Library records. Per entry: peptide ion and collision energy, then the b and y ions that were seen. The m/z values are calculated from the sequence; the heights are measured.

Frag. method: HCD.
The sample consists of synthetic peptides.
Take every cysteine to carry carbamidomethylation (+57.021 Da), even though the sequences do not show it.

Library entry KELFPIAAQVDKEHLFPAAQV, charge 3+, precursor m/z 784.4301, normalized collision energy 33
[118.086,2808] y1
[246.145,4803] y2
[258.145,3598] b2
[308.179,618] b5++
[317.182,1708] y3
[371.229,3006] b3
[388.219,379] y4
[400.239,1911] b7++
[435.758,899] b8++
[485.272,8605] y5
[499.787,509] b9++
[518.297,9999] b4
[615.350,1485] b5
[632.340,1955] y6
[728.434,3611] b6
[735.404,1175] b13++
[799.471,3523] b7
[803.933,3531] b14++
[860.475,2989] b15++
[868.970,425] y16++
[870.508,2577] b8
[917.497,930] y17++
[934.009,6465] b16++
[998.567,1695] b9
[1018.054,1519] b18++
[1053.573,2591] b19++
[1117.602,539] b20++
[1212.662,866] b11
[1254.648,656] y11

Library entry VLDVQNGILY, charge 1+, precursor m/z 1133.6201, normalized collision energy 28
[213.160,832] b2
[295.165,833] y2
[328.187,5170] b3
[427.255,3029] b4
[555.314,3569] b5
[579.314,728] y5
[669.357,2839] b6
[707.372,2474] y6
[726.378,9999] b7
[806.441,392] y7
[839.462,9682] b8
[952.546,2927] b9

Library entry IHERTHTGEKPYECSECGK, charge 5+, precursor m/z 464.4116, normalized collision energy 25
[147.113,784] y1
[182.586,584] y3++
[204.134,2268] y2
[251.150,727] b2
[290.623,401] y5++
[364.165,9999] y3
[370.639,367] y6++
[387.704,850] b6++
[397.207,171] b10+++
[438.228,354] b7++
[483.913,614] b12+++
[493.208,3344] y4
[526.927,4174] b13+++
[531.260,796] b9++
[580.270,4851] b14+++
[595.307,596] b10++
[609.281,2920] b15+++
[646.953,322] y16+++
[652.295,613] b16+++
[740.270,497] y6
[789.887,455] b13++

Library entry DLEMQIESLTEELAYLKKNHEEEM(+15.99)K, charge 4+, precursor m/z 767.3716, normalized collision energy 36
[147.113,496] y1
[229.118,9999] b2
[294.148,1523] y2
[354.162,668] y8+++
[358.161,7704] b3
[409.671,82] y6++
[423.191,1277] y3
[466.693,147] y7++
[488.910,119] y11+++
[489.201,812] b4
[512.589,97] y12+++
[530.740,264] y8++
[550.284,126] y13+++
[552.233,694] y4
[594.788,487] y9++
[617.260,625] b5
[651.330,462] y10++
[669.995,383] y16+++
[681.276,350] y5
[707.689,285] y17+++
[730.344,407] b6
[732.861,889] y11++
[736.700,417] y18+++
[768.380,1838] y12++
[779.714,200] y19+++
[817.409,212] y20+++
[818.335,324] y6
[824.922,854] y13++
[859.387,95] b7
[889.443,1020] y14++
[932.378,460] y7
[953.964,1110] y15++
[1004.488,2293] y16++
[1060.473,501] y8
[1061.030,735] y17++
[1104.546,1899] y18++
[1160.550,635] b10
[1169.068,1578] y19++
[1188.568,326] y9
[1225.610,621] y20++
[1289.639,101] y21++
[1301.652,157] y10

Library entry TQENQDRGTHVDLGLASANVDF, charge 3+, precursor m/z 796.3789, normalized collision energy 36
[166.086,2549] y1
[230.114,1393] b2
[281.113,2317] y2
[359.156,397] b3
[473.199,223] b4
[584.260,2951] b10++
[601.258,142] b5
[633.795,1655] b11++
[691.308,6791] b12++
[747.850,2269] b13++
[776.361,9999] b14++
[832.903,3261] b15++
[836.415,151] y8
[836.426,151] y16++
[868.422,1908] b16++
[872.386,270] b7
[893.940,165] y17++
[911.938,627] b17++
[929.407,287] b8
[1004.478,536] b19++
[1030.455,818] b9
[1167.514,829] b10
[1266.582,630] b11
[1381.609,900] b12
[1494.693,136] b13
[1551.715,212] b14

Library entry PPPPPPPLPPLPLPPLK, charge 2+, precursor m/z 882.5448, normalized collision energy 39
[147.113,2269] y1
[195.113,4311] b2
[260.197,844] y2
[292.166,1050] b3
[357.250,3469] y3
[454.302,9999] y4
[486.318,1133] y9++
[639.913,1616] y12++
[664.439,959] y6
[688.439,563] y13++
[736.966,828] y14++
[793.461,446] b8
[874.576,641] y8
[971.629,2190] y9
[1181.766,1114] y11
[1278.818,1527] y12
[1375.871,976] y13

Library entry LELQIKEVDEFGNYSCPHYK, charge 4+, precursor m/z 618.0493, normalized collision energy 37
[147.113,3364] y1
[243.134,9799] b2
[310.176,3935] y2
[352.663,366] y5++
[356.218,909] b3
[396.179,484] y6++
[447.235,3086] y3
[477.711,683] y7++
[484.277,1722] b4
[544.288,9999] y4
[597.361,818] b5
[599.322,415] b10++
[636.777,445] y10++
[704.318,2976] y5
[705.326,1047] y17+++
[791.350,8251] y6
[854.498,735] b7
[954.414,3017] y7
[1068.457,1142] y8
[1125.478,2391] y9
[1197.636,531] b10

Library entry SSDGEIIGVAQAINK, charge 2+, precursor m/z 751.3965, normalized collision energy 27
[147.113,274] y1
[175.071,326] b2
[261.156,1584] y2
[290.098,440] b3
[347.120,464] b4
[374.240,688] y3
[445.277,1118] y4
[457.277,40] y9++
[476.162,3100] b5
[513.819,72] y10++
[573.336,912] y5
[589.246,3361] b6
[644.373,3581] y6
[702.330,1189] b7
[743.441,1224] y7
[759.352,423] b8
[800.462,9999] y8
[858.420,578] b9
[913.547,6391] y9
[929.457,211] b10
[1026.631,2541] y10
[1057.516,109] b11
[1128.553,205] b12
[1155.673,299] y11
[1212.695,361] y12
[1241.637,138] b13
[1327.722,185] y13
[1355.680,23] b14

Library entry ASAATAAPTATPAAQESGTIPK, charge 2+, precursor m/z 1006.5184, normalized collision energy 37
[147.113,1296] y1
[159.076,2695] b2
[230.114,5414] b3
[244.166,9999] y2
[301.151,3547] b4
[402.198,3032] b5
[473.235,4367] b6
[515.319,1815] y5
[544.273,1248] b7
[549.793,1105] y11++
[602.351,2912] y6
[731.393,1970] y7
[859.452,1240] y8
[930.489,1494] y9
[1098.579,7773] y11
[1199.627,1784] y12
[1270.664,1187] y13
[1371.711,914] y14
[1468.764,6713] y15
[1539.801,1022] y16

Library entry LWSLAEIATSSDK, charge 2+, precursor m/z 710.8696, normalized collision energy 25
[147.113,110] y1
[262.140,128] y2
[300.171,6030] b2
[349.172,285] y3
[387.203,1783] b3
[436.204,677] y4
[461.230,36] y9++
[500.287,262] b4
[517.772,34] y10++
[537.251,1157] y5
[561.288,97] y11++
[571.324,485] b5
[608.289,1990] y6
[654.328,745] y12++
[700.366,410] b6
[721.373,1592] y7
[813.451,227] b7
[850.415,2971] y8
[884.488,143] b8
[921.452,4394] y9
[985.535,69] b9
[1034.536,1813] y10
[1072.567,26] b10
[1121.568,9999] y11
[1307.648,324] y12

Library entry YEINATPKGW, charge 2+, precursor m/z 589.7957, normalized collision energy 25
[205.097,483] y1
[262.119,607] y2
[293.113,9999] b2
[387.201,140] y7++
[390.214,500] y3
[406.197,1474] b3
[443.743,1734] y8++
[487.266,5927] y4
[487.751,90] b9++
[508.264,110] y9++
[520.240,632] b4
[588.314,3567] y5
[591.277,751] b5
[659.351,2541] y6
[692.325,493] b6
[773.394,6699] y7
[886.478,6518] y8
[917.473,88] b8
[974.494,327] b9
[1015.521,839] y9

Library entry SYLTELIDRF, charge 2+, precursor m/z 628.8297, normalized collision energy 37
[166.086,310] y1
[251.103,7934] b2
[322.187,4382] y2
[364.187,943] b3
[437.214,1971] y3
[465.234,345] b4
[550.298,3791] y4
[594.277,104] b5
[663.382,5732] y5
[707.361,72] b6
[792.425,4890] y6
[893.473,9999] y7
[1006.557,4938] y8
[1091.573,69] b9
[1169.620,47] y9

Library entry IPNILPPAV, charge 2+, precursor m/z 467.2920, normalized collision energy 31
[118.086,9018] y1
[286.176,1284] y3
[325.187,4404] b3
[383.229,4194] y4
[438.271,7597] b4
[551.355,9999] b5
[648.408,3730] b6
[816.498,3379] b8